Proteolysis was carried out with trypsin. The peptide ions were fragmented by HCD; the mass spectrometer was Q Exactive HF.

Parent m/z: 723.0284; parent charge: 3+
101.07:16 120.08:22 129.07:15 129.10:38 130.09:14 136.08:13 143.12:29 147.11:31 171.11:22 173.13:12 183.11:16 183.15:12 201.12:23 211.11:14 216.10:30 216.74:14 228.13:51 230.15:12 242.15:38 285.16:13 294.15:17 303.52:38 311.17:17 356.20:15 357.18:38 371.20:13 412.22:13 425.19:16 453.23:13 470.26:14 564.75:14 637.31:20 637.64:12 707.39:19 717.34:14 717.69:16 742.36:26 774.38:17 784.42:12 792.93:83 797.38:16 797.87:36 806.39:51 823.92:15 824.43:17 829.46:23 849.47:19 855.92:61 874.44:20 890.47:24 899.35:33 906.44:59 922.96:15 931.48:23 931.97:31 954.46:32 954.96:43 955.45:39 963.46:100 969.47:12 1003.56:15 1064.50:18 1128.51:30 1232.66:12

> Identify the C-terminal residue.
Lysine [K].

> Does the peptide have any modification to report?
Yes, the following: oxidation on M18.

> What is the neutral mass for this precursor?
Taking the proton mass 1.00728 off the m/z and then multiplying by 3 gives 2166.063 Da.

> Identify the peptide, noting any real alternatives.
AGINTVQELITKTEEDMM[+15.9949]K
Confidence: 90%
Next best: AGINTVQELITKTEEDM[+15.9949]MK, probability 5%

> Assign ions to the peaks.
101.07: a2
129.07: b2
129.10: y1-18
130.09: y1-17
143.12: internal-GI-28
147.11: y1
171.11: internal-GI
173.13: internal-TV-28
183.11: internal-TV-18
201.12: internal-TV
216.10: internal-NT
228.13: internal-IN
230.15: y2-64
242.15: b3
285.16: internal-GIN
294.15: y2
356.20: b4
357.18: internal-VQE
371.20: internal-QEL
425.19: y3
470.26: internal-VQEL
564.75: y9^2+
717.34: precursor-17^3+
742.36: y12^2+
774.38: y13-64^2+
797.38: y13-18^2+
797.87: y13-17^2+
806.39: y13^2+
823.92: y14-64^2+
824.43: y14-64^2+ 13C
855.92: y14^2+
874.44: y15-64^2+
899.35: y7
906.44: y15^2+
954.46: y16-18^2+
954.96: y16-17^2+
963.46: y16^2+
1064.50: y9-64
1128.51: y9